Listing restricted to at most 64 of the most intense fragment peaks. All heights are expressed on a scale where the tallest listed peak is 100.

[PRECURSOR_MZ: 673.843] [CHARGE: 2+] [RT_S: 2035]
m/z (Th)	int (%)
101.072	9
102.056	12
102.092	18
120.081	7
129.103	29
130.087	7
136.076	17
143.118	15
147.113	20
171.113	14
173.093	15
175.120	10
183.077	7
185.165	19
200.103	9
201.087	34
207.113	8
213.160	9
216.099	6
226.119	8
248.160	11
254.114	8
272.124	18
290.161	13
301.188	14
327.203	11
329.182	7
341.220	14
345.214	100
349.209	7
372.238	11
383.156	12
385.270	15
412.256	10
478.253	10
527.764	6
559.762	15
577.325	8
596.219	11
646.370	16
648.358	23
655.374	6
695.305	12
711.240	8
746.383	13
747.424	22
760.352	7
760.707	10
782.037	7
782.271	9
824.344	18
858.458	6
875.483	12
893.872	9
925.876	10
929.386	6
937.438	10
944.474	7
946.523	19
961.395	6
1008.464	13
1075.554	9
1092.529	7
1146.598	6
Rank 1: EAAEAQVAVETTK
How sure: confident, 99%
PTMs: none
Chemical formula: C56H95N15O23
Calculated monoisotopic mass: 1345.6725 Da
Bonds covered: 11 of 12
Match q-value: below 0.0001
Protein: ATP synthase F1 complex delta/epsilon subunit N-terminal domain-containing protein (Esi_0327_0019, D7FXG0)
Residues: 145-157
Taxon: Ectocarpus siliculosus
Neutral mass: 1345.671 Da
Peak assignments:
101.07: Q immonium
102.06: a1
129.10: y1-H2O
130.09: y1-NH3
147.11: y1
173.09: a2
183.08: b2-H2O
201.09: b2
248.16: y2
254.11: b3-H2O
272.12: b3
349.21: y3
383.16: b4-H2O
478.25: y4
577.33: y5
648.36: y6
747.42: y7
858.46: y8-NH3
875.48: y8
946.52: y9
1075.55: y10
1146.60: y11

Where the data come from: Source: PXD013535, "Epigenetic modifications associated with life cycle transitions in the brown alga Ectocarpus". The origin of the sample is Ectocarpus siliculosus. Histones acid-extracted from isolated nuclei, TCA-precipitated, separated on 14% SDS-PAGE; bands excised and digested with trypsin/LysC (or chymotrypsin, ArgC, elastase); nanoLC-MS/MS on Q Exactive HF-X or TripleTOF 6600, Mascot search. Sample details: strain: Ec32; material: histones from isolated nuclei; extract: acid-extracted histones, SDS-PAGE gel band, protease digest. Cleaved with trypsin. MS2 spectra: HCD, acquired on Q Exactive HF-X.